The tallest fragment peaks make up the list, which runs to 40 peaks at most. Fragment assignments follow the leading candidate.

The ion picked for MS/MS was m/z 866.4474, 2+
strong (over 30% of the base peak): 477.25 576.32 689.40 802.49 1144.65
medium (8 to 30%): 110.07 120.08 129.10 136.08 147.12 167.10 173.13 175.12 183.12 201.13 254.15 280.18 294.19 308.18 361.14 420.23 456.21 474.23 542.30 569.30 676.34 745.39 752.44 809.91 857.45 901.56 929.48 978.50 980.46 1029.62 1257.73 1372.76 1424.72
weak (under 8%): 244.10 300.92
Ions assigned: 147.12 y_1 +K | 294.19 y_2 +F | 542.30 y_4 +TF | 752.44 y_6 +PI | 1424.72 y_12 | 308.18 b_2 +H[Carbamidomethyl]L | 980.46 b_8 | 129.10 y_1-H2O | 167.10 a_1 | 280.18 a_2 | 857.45 prec-H2O++ | 110.07 H immonium | 120.08 F immonium
Leading candidate: H[Carbamidomethyl]LNDNITDPITFFK - very low; else [Carbamidomethyl]-HLNDNITDPITFFK - very low
The fragments leave the site open.

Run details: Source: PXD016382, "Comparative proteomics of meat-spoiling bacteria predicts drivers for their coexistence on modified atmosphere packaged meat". Protein digestion was performed with trypsin. How were the spectra acquired? On Q Exactive HF-X, using HCD.